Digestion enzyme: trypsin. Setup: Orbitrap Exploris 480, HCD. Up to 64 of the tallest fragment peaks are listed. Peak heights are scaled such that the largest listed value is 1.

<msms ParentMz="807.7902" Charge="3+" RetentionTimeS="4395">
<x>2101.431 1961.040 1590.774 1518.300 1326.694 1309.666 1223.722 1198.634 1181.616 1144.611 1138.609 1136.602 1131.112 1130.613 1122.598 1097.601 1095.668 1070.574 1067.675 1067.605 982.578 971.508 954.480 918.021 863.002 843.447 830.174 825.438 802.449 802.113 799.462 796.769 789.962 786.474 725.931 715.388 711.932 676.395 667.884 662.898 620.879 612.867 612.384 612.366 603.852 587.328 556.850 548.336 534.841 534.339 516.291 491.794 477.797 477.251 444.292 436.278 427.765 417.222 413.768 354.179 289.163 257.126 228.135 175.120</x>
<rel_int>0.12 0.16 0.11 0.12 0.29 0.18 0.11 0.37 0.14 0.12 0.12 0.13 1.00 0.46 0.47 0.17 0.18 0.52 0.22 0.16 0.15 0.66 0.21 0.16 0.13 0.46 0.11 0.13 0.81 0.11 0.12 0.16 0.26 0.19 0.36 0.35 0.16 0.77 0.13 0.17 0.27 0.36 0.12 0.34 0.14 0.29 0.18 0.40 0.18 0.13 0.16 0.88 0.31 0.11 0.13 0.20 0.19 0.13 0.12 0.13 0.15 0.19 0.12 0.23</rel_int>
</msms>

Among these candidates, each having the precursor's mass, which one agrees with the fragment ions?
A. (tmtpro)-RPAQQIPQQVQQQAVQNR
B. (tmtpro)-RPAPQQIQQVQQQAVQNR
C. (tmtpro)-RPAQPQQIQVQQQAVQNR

(B)
b and y ions matched in the spectrum: 20 for A, 23 for B and 20 for C.

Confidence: 99%
Fragment matches: y1 (175.120) | int QV (228.135) | int QQ (257.126) | y2 (289.163) | int PQQ (354.179) | y3 (417.222) | b5²⁺ (427.765) | b6²⁺ (491.794) | y4 (516.291) | b7²⁺ (548.336) | y5 (587.328) | b8-NH3²⁺ (603.852) | b8²⁺ (612.366) | b3-NH3 (612.384) | b8²⁺ iso1 (612.867) | b9-NH3²⁺ (667.884) | b9²⁺ (676.395) | y6 (715.388) | b10²⁺ (725.931) | b11²⁺ (789.962) | precursor-NH3³⁺ (802.113) | y7 (843.447) | b13²⁺ (918.021) | y8-NH3 (954.480) | y8 (971.508) | b6 (982.578) | a7 (1067.675) | y9 (1070.574) | b7 (1095.668) | y10-NH3 (1181.616) | y10 (1198.634) | b8 (1223.722) | y11-NH3 (1309.666) | y11 (1326.694) | y17 (1961.040)